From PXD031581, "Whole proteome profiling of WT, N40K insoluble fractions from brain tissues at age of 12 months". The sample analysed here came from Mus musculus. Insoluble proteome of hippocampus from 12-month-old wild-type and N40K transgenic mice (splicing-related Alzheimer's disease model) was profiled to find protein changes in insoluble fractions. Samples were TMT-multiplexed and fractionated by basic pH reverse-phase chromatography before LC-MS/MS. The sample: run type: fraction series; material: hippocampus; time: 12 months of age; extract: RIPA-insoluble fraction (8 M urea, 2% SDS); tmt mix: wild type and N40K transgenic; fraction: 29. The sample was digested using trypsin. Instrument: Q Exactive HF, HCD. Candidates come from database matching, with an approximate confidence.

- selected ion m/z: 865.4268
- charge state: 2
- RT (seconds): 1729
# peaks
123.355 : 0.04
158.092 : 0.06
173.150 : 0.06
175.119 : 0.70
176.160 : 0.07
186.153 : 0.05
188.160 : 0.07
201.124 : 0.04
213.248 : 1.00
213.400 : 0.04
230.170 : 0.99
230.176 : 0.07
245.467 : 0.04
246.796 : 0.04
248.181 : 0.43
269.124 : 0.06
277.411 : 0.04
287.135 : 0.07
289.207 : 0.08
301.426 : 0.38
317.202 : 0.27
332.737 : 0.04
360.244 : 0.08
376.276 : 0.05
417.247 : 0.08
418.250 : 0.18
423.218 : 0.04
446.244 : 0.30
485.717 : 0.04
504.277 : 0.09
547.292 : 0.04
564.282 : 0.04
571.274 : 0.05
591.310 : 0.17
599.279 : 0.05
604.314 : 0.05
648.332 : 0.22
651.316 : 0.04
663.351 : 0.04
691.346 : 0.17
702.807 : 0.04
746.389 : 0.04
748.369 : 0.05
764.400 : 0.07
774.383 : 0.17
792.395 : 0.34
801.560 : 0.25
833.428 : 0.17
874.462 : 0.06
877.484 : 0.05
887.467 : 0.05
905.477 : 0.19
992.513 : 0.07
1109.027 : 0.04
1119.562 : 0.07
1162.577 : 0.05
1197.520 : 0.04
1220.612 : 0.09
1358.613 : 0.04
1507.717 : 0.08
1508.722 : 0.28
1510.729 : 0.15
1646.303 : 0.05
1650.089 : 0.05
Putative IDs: {"(tmt)-SETGSTISM(ox)SSLER": "very strong"}
Formula: C66[13C]4H121N18[15N]O29S; Error: -0.7 ppm; Explained intensity: 53%; Cleavages seen: 12 of 13; Precursor neutral mass: 1728.839 Da
Marked peaks: 230.17 [cleaved tag] | 175.12 [y1] | 792.40 [b6] | 446.24 [b2] | 317.20 [b1] | 905.48 [b7] | 418.25 [a2] | 591.31 [y5] | 833.43 [precursor-CH4SO^2] | 774.38 [b6-H2O] | 691.35 [b5] | 1220.61 [y12-CH4SO] | 504.28 [y4] | 417.25 [y3] | 289.21 [a1] | 287.14 [y2-NH3] | 1119.56 [y11-CH4SO] | 992.51 [b8] | 764.40 [a6] | 158.09 [y1-NH3] | 874.46 [y8-CH4SO] | 1162.58 [b10-CH4SO] | 877.48 [a7] | 887.47 [b7-H2O] | 604.31 [b4] | 547.29 [b3] | 663.35 [a5]